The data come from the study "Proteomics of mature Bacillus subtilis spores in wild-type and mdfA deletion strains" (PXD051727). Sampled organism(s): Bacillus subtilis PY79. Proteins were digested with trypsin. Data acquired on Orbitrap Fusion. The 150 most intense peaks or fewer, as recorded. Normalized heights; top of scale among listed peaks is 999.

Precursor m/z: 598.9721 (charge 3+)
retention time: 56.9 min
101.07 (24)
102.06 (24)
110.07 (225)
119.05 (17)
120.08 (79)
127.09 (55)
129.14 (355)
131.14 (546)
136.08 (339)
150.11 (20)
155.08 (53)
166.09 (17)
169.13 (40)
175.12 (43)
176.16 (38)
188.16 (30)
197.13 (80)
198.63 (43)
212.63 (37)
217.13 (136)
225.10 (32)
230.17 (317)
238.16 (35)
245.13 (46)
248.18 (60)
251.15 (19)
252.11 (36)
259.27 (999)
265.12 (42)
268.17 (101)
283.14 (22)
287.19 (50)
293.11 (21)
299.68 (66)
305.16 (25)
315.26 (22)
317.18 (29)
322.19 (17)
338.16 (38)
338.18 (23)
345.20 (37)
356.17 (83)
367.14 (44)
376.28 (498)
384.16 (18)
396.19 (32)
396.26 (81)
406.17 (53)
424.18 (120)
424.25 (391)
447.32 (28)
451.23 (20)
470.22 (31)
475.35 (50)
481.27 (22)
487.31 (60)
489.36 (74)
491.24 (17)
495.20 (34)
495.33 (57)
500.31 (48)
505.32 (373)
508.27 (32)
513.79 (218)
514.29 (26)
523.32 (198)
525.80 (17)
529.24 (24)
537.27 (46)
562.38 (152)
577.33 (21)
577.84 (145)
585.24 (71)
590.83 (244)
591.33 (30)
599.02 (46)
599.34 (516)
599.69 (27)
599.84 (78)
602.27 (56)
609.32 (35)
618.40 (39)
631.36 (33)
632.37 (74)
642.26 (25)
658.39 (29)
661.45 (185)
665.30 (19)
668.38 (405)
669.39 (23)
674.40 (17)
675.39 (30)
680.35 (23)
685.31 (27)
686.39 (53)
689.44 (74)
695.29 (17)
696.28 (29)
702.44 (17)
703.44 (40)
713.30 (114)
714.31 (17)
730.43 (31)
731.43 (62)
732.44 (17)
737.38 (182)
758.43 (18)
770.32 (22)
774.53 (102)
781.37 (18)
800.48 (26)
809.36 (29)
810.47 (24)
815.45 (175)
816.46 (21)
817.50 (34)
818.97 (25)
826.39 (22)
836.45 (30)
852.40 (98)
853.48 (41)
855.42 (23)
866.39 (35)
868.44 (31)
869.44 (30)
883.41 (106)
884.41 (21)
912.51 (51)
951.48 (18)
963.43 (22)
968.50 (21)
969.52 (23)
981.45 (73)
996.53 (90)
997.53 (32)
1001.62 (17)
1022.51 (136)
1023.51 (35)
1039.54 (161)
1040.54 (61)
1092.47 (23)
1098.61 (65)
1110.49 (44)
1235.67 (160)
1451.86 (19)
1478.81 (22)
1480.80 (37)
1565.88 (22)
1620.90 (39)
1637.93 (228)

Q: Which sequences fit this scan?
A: AFHNDQLGPFYEK[TMT6plex] (prob. 99%)

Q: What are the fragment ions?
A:
mz,ion
131.14,tag reporter
376.28,y1+
668.38,y3+
505.32,y2+
129.14,tag reporter
136.08,imm(Y)
230.17,tag ion
110.07,imm(H)
815.45,y4+
713.30,b6+
883.41,b8+
268.17,internal-LGP
356.17,b3+
120.08,imm(F)
585.24,b5+
487.31,y2-H2O+
912.51,y5+
367.14,internal-HND
338.16,b3-H2O+
866.39,b8-NH3+
495.20,internal-HNDQ
470.22,b4+
696.28,b6-NH3+
809.36,b7-NH3+
685.31,a6+
102.06,imm(E)
101.07,imm(Q)
969.52,y6+
855.42,a8+
669.39,y3+ M+1
963.43,b9-NH3+
826.39,b7+
884.41,b8+ M+1
816.46,y4+ M+1
695.29,b6-H2O+
714.31,b6+ M+1

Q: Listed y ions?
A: y1, y2, y3, y4, y5 and y6.

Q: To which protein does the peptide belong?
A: Ornithine aminotransferase (rocD, P38021), residues 81 to 93.

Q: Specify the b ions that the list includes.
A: b3, b4, b5, b6, b7 and b8.

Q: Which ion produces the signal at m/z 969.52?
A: m/z: 969.52 | Ion: y6+ | Description: the last 6 residues (GPFYEK), charge 1+